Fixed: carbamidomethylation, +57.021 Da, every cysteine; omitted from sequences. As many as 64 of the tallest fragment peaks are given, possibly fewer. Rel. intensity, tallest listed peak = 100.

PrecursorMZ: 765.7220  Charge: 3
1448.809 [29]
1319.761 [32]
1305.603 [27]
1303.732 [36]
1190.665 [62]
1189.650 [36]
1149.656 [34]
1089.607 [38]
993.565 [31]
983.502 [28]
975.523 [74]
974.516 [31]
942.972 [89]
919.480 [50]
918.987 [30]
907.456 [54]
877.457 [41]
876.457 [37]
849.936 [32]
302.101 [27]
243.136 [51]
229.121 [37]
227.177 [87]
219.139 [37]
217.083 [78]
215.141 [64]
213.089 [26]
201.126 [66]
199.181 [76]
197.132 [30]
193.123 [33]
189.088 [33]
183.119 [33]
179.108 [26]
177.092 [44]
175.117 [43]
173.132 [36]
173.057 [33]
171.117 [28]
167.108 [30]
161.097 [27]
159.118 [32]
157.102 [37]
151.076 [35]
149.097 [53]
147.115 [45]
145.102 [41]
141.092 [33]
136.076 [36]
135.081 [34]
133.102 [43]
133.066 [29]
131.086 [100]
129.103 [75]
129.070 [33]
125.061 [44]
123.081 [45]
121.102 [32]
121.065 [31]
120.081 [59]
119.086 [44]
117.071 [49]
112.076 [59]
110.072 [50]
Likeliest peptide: TDLEMQIES[Formyl]LNEELAYLKK
Conf.: 35%
Other candidates: n/a
Measured neutral mass: 2294.144 Da
Matched peaks: 147.115 is y1; 993.565 is y8; 918.987 is y15 2+; 983.502 is y16 2+; 217.083 is b2; 129.103 is y1-H2O; 1089.607 is y9-H2O; 974.516 is y16-H2O 2+; 189.088 is a2; 136.076 is immonium Y

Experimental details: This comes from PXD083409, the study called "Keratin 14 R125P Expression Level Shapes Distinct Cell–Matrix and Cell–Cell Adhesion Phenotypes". Derived from Homo sapiens. Sample details: material: integrin adhesion complexes from keratinocytes; time: 72 h culture; extract: DTBP-crosslinked integrin adhesion complex isolation, in-gel trypsin digestion. Protease for the digest: trypsin. Spectrometer: Q Exactive HF.